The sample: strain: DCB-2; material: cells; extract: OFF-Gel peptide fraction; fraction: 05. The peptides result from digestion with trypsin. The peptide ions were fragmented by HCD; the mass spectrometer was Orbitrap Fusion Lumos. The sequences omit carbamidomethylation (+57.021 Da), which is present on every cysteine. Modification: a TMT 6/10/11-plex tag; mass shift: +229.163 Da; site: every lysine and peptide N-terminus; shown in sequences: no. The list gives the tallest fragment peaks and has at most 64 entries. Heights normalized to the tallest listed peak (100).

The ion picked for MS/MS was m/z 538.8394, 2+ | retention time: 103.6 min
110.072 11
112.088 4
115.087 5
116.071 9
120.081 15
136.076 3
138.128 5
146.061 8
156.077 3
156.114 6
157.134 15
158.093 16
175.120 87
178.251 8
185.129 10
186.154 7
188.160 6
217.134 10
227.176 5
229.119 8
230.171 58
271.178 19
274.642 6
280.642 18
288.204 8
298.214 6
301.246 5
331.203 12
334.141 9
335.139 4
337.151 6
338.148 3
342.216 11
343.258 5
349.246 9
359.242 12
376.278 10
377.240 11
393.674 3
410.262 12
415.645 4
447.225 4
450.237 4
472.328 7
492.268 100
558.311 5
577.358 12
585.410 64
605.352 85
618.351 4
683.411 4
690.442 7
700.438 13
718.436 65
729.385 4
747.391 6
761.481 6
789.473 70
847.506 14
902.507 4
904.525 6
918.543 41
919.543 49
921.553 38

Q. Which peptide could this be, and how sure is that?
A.
- FDLIAIR (prob. 99%)

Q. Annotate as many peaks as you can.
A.
  112.088 Imm-R-NH3
  120.081 Imm-F
  157.134 int(IA-CO)
  158.093 y1-NH3
  175.120 y1
  185.129 int(IA)
  227.176 int(LI)
  229.119 int(DL)
  230.171 tag ion
  271.178 y2-NH3
  288.204 y2
  298.214 int(LIA)
  342.216 y3-NH3
  349.246 a1
  359.242 y3
  377.240 b1
  472.328 y4
  492.268 b2
  577.358 a3
  585.410 y5
  605.352 b3
  683.411 y6-NH3
  690.442 a4
  700.438 y6
  718.436 b4
  761.481 a5
  789.473 b5